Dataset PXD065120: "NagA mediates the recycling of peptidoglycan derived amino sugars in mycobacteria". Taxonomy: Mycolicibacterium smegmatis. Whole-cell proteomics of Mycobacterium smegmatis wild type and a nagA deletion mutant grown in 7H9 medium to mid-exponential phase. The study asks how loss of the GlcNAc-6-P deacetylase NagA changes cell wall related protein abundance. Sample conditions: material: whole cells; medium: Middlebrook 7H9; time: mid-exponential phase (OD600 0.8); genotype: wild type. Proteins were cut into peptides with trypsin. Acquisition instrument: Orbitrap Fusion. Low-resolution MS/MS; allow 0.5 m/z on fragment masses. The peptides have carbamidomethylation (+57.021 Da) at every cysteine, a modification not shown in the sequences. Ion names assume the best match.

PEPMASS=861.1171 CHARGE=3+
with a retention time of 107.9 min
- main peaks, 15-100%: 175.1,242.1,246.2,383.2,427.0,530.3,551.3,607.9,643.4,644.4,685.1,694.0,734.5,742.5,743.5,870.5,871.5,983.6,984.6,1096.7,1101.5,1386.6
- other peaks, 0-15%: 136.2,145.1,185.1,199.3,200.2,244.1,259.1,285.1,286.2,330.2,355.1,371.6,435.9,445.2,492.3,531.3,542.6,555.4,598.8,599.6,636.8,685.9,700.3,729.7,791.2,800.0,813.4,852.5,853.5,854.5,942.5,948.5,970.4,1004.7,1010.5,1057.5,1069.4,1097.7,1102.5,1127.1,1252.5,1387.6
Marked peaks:
b2	145.1
y1	175.1
b3-17	242.1
y2	246.2
b3	259.1
b4	330.2
y3	383.2
y7^2	435.9
b5	445.2
y8^2	492.3
y4	530.3
y4+i	531.3
b10^2	551.3
b11-18^2 or y10^2	598.8
b11^2	607.9
b12^2	636.8
y5	643.4
y5+i	644.4
b13^2	694.0
b14-18^2	734.5
y6	742.5
b15^2	800.0
y21^3	813.4
y7-18	852.5
y7-17	853.5
y7-17+i	854.5
y7	870.5
y7+i	871.5
y16^2	948.5
b18^2	970.4
y8	983.6
y8+i	984.6
y17^2	1004.7
y18^2	1069.4
y9	1096.7
y9+i	1097.7
b10	1101.5
b10+i	1102.5
b13	1386.6
b13+i	1387.6
Candidates, best first: {"SGNADELREELGDVLLQVLFHAR": "confident, 99%"}
Modified residues: none; Chemical formula: C112H181N33O37; Monoisotopic mass: 2580.3296 Da; Bond coverage: 19 of 22; Protein: Nucleoside triphosphate pyrophosphohydrolase (mazG, A0R3C4); Protein positions: 129-151; Organism: Mycolicibacterium smegmatis; Order not shown by the fragments: S1-G2, R8-E10